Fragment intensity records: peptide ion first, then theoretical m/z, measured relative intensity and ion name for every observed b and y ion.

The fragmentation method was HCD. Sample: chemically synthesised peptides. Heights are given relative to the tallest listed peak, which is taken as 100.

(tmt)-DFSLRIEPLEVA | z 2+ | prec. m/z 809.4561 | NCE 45
189.1234   16 [y2]
345.1971   91 [b1]
481.2870   11 [b6^2]
492.2656   38 [b2]
528.3028   8 [y5]
545.8083   47 [b7^2]
579.2976   100 [b3]
594.3347   30 [b8^2]
650.8768   16 [b9^2]
692.3817   46 [b4]
715.3981   36 [b10^2]
848.4828   7 [b5]
926.5306   7 [y8]
1039.6146   3 [y9]
1090.6094   7 [b7]
1126.6466   4 [y10]
1273.7151   33 [y11]
1300.7462   3 [b9]

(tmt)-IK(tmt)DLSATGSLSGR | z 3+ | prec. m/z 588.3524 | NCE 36
175.1190   16 [y1]
232.1404   2 [y2]
319.1725   2 [y3]
343.2543   9 [b1]
350.7597   5 [b2^2]
408.2732   100 [b3^2]
432.2565   2 [y4]
464.8152   15 [b4^2]
508.3312   17 [b5^2]
519.2885   3 [y5]
543.8498   14 [b6^2]
576.3100   11 [y6]
594.3737   8 [b7^2]
622.8843   13 [b8^2]
666.4004   28 [b9^2]
677.3577   11 [y7]
710.9015   18 [y12^2]
722.9424   7 [b10^2]
748.3948   10 [y8]
766.4584   8 [b11^2]
794.9692   13 [b12^2]
815.5391   2 [b3]
835.4268   20 [y9]
948.5109   38 [y10]
1015.6552   1 [b5]
1063.5378   6 [y11]
1086.6923   1 [b6]

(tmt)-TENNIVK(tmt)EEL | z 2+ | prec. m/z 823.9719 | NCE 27
331.2179   10 [b1]
460.2605   16 [b2]
480.3024   3 [y6^2]
574.3034   5 [b3]
629.3820   36 [b7^2]
688.3463   7 [b4]
693.9033   39 [b8^2]
747.4450   17 [y4]
758.4246   100 [b9^2]
801.4304   13 [b5]
846.5134   15 [y5]
900.4988   14 [b6]
959.5975   5 [y6]
1073.6404   4 [y7]
1187.6833   10 [y8]
1316.7260   6 [y9]

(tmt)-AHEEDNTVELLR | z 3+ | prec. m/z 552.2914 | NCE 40
175.1190   48 [y1]
219.6367   40 [b2^2]
284.1581   39 [b3^2]
288.2030   12 [y2]
301.2073   53 [b1]
348.6794   26 [b4^2]
401.2871   30 [y3]
406.1928   41 [b5^2]
438.2662   100 [b2]
463.2143   14 [b6^2]
513.7381   3 [b7^2]
530.3297   60 [y4]
567.3088   24 [b3]
629.3981   40 [y5]
696.3514   8 [b4]
730.4457   18 [y6]
811.3784   15 [b5]
844.4887   13 [y7]
925.4213   7 [b6]
959.5156   9 [y8]
1088.5582   3 [y9]

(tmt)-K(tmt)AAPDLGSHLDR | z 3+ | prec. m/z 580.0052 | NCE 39
175.1190   85 [y1]
270.6481   3 [y4^2]
290.1459   4 [y2]
294.2177   16 [b1^2]
314.1641   2 [y5^2]
329.7362   51 [b2^2]
342.6748   2 [y6^2]
365.2548   66 [b3^2]
399.2169   4 [y7^2]
403.2299   7 [y3]
471.2946   100 [b5^2]
505.2567   7 [y9^2]
527.8367   9 [b6^2]
540.2889   5 [y4]
556.3474   14 [b7^2]
587.4281   12 [b1]
599.8635   36 [b8^2]
627.3209   5 [y5]
658.4652   9 [b2]
668.3929   10 [b9^2]
684.3423   14 [y6]
729.5023   8 [b3]
782.4484   22 [b11^2]
797.4265   44 [y7]
912.4534   8 [y8]
941.5820   5 [b5]
1009.5061   28 [y9]
1080.5432   6 [y10]
1151.5803   7 [y11]

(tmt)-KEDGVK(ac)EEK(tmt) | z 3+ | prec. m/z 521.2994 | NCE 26
244.1575   3 [b2^2]
317.6841   3 [y3^2]
330.1817   2 [b4^2]
376.2757   48 [y1]
379.7159   3 [b5^2]
402.7369   84 [y4^2]
452.2711   7 [y5^2]
464.7687   37 [b6^2]
480.7818   2 [y6^2]
487.3078   14 [b2]
505.3183   87 [y2]
529.2900   24 [b7^2]
593.8113   4 [b8^2]
602.3347   13 [b3]
634.3609   100 [y3]
659.3562   26 [b4]
758.4246   59 [b5]
804.4664   37 [y4]
928.5301   8 [b6]

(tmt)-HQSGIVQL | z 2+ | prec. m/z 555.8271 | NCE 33
132.1019   5 [y1]
260.1605   20 [y2]
320.1742   53 [b4^2]
359.2289   5 [y3]
367.2291   3 [b1]
376.7163   100 [b5^2]
426.2505   43 [b6^2]
490.2798   33 [b7^2]
495.2877   13 [b2]
582.3197   8 [b3]
639.3412   35 [b4]
752.4252   76 [b5]
851.4937   63 [b6]
979.5522   3 [b7]

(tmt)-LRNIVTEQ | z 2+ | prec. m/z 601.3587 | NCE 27
147.0764   38 [y1]
276.1190   9 [y2]
363.7448   8 [b4^2]
377.1667   18 [y3]
413.2790   19 [b5^2]
463.8029   19 [b6^2]
528.3242   100 [b7^2]
825.5508   21 [b5]
926.5984   8 [b6]
1055.6411   21 [b7]

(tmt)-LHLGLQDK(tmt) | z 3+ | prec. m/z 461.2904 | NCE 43
240.6602   25 [b2^2]
246.1550   2 [y2^2]
297.2023   8 [b3^2]
325.7130   24 [b4^2]
343.2543   72 [b1]
376.2757   47 [y1]
480.3132   100 [b2]
491.3027   32 [y2]
593.3973   8 [b3]
619.3613   15 [y3]
650.4187   16 [b4]
732.4453   3 [y4]
763.5027   1 [b5]
789.4668   5 [y5]

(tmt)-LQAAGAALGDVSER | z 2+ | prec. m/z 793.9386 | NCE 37
175.1190   62 [y1]
304.1616   6 [y2]
343.2543   63 [b1]
391.1936   10 [y3]
471.3128   54 [b2]
490.2620   100 [y4]
542.3500   28 [b3]
605.2889   3 [y5]
613.3871   17 [b4]
662.3104   6 [y6]
670.4086   16 [b5]
741.4457   21 [b6]
775.3945   4 [y7]
812.4828   23 [b7]
846.4316   5 [y8]
917.4687   3 [y9]
925.5668   6 [b8]
974.4902   12 [y10]
982.5883   2 [b9]
1045.5272   12 [y11]
1097.6152   19 [b10]
1116.5643   14 [y12]
1196.6836   2 [b11]
1244.6229   15 [y13]
1283.7157   1 [b12]
1412.7583   4 [b13]

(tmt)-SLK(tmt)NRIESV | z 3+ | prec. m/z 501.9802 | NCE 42
118.0863   27 [y1]
205.1183   39 [y2]
317.2022   39 [b1]
394.2757   100 [b3^2]
430.2863   15 [b2]
451.2972   61 [b4^2]
529.3478   3 [b5^2]
537.8271   3 [y7^2]
594.3691   17 [y8^2]
603.3461   5 [y5]
650.4111   3 [b7^2]
717.3890   7 [y6]

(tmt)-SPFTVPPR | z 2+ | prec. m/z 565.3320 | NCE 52
175.1190   82 [y1]
272.1717   22 [y2]
317.2022   100 [b1]
369.2245   58 [y3]
414.2550   6 [b2]
468.2929   11 [y4]
561.3234   49 [b3]
569.3406   8 [y5]
662.3711   44 [b4]
716.4090   4 [y6]
761.4395   3 [b5]
813.4617   7 [y7]

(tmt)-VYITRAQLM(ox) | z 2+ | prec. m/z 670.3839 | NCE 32
166.0532   47 [y1]
279.1373   34 [y2]
329.2386   100 [b1]
431.7710   31 [b5^2]
467.2896   14 [b6^2]
492.3019   48 [b2]
531.3189   86 [b7^2]
587.8609   97 [b8^2]
605.3860   59 [b3]
706.4337   28 [b4]
735.3818   12 [y6]
848.4658   23 [y7]
933.5719   14 [b6]
1011.5292   84 [y8]
1061.6305   14 [b7]

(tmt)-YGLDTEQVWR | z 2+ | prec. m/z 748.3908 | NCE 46
175.1190   81 [y1]
361.1983   19 [y2]
393.2336   31 [b1]
450.2550   100 [b2]
460.2667   8 [y3]
563.3391   24 [b3]
588.3253   14 [y4]
678.3660   90 [b4]
717.3679   5 [y5]
779.4137   59 [b5]
818.4155   22 [y6]
908.4563   22 [b6]
933.4424   4 [y7]
1036.5149   10 [b7]
1103.5480   3 [y9]